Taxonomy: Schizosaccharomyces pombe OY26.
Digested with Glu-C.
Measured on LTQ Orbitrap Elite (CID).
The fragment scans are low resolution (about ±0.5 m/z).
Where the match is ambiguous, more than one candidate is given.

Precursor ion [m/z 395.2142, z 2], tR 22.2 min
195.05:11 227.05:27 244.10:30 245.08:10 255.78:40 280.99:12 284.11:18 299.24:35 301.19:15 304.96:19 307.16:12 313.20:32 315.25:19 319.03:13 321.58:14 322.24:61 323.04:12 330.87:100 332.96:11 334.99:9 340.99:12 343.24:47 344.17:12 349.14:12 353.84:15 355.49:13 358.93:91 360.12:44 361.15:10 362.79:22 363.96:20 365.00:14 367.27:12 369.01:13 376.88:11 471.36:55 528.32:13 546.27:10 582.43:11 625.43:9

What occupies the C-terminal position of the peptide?
E = glutamate.

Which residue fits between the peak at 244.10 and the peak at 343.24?
Between the peaks lies a gap of 99.14, matching valine (V), for which the residue mass is 99.07.

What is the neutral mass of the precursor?
It is 788.414 Da, since (m/z − 1.00728) × 2 gives that value.

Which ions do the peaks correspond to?
- 319.03: y3 +GNE
- 546.27: y5 +VK
- 244.10: b2 +SR
- 343.24: b3 +V
- 471.36: b4 +K
- 528.32: b5 +G
- 227.05: b2-NH3
- 315.25: a3

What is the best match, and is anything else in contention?
SRVKGNE, 99%

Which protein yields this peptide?
Heat shock protein sti1 homolog (sti1, Q9USI5), residues 402 to 408.

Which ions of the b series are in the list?
b2, b3, b4 and b5.

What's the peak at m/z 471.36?
m/z 471.36: b4, the first 4 residues (SRVK), charge 1+.